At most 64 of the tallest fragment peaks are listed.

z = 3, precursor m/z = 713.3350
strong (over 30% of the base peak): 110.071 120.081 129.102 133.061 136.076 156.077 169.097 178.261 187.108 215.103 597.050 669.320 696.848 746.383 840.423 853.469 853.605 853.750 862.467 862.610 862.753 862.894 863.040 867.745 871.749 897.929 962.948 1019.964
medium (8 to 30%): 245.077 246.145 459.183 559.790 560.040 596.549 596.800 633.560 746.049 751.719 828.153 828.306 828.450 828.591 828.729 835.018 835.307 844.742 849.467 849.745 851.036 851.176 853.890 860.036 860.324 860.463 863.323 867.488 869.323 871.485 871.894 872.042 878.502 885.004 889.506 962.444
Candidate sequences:
* VDEDGMVYAVRSFPLSSEH	0.90
Chemical formula: C93H140N24O32S
Calculated monoisotopic mass: 2136.9786 Da
Mass error: +2.1 ppm
Explained intensity: 31%
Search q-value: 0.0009
Source protein: Cadherin-2 (CDH2, P19022)
Neutral mass: 2136.983 Da
Order not fixed by the main ion series: D4-M6, Y8-F13, P14-L15, S16-E18
Marked peaks:
156.077  y_1
746.383  y_13^2
136.076  imm(Y)
215.103  b_2
120.081  imm(F)
696.848  y_12^2
1019.964  y_18^2
110.071  imm(H)
187.108  a_2
962.948  y_17^2 M+1
897.929  y_16^2
669.320  y_6
962.444  y_17^2
459.183  y_4

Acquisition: The analysed material came from Homo sapiens. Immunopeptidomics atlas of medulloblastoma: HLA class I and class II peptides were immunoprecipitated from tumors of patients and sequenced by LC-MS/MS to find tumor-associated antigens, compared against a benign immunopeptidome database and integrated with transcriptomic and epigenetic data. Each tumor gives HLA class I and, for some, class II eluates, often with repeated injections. Tissue lysed in CHAPS buffer; HLA-I (W6/32) and HLA-II (Tü39/L243) immunoaffinity purification, TFA elution, ultrafiltration; some ZipTip C18 desalted, others direct injection; label-free DDA on Orbitrap Fusion Lumos. Prep note: protease digestion skipped. Instrument: Orbitrap Fusion Lumos; fragmentation: HCD.